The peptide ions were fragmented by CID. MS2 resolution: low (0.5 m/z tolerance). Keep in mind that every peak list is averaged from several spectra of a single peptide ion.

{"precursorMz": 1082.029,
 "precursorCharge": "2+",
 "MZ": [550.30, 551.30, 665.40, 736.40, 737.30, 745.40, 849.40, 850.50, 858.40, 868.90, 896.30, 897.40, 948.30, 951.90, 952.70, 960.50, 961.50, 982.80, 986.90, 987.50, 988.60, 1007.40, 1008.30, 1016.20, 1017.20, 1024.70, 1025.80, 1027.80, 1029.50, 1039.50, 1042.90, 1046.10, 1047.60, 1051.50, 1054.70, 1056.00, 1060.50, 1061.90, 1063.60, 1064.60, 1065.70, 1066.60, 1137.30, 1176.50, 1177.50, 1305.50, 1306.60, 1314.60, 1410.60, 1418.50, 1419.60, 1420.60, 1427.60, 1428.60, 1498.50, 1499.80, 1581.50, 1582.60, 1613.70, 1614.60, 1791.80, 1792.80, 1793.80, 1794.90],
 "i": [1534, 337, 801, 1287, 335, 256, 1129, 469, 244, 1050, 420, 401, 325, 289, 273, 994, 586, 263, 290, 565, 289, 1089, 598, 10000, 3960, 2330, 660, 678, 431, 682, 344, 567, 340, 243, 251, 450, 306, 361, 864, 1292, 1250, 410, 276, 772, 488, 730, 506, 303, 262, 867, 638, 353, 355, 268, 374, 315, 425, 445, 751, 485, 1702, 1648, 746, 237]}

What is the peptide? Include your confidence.
DQKPLYLENNVLADC[+57.0215]NTR
How sure: firm

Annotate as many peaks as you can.
y4 550.30, y4 13C 551.30, y5 665.40, y6 736.40, y6 13C 737.30, b6 745.40, y7 849.40, y7 13C 850.50, b7 858.40, y8 948.30, y16^2 960.50, b8 987.50, b8 13C 988.60, y17^2 1024.70, y10 1176.50, y10 13C 1177.50, y11 1305.50, y11 13C 1306.60, b11 1314.60, b12-NH3 1410.60, y12 1418.50, y12 13C 1419.60, b12 1427.60, b12 13C 1428.60, b14 1613.70, b14 13C 1614.60, y15 1791.80, y15 13C 1792.80

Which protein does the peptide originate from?
Solute carrier organic anion transporter family member 1A3 (Slco1a3, P70502), residues 425 to 442.

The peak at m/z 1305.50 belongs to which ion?
m/z 1305.50 corresponds to y11, i.e. the last 11 residues (ENNVLADCNTR), charge 1+.

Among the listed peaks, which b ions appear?
b6, b7, b8, b11, b12 and b14.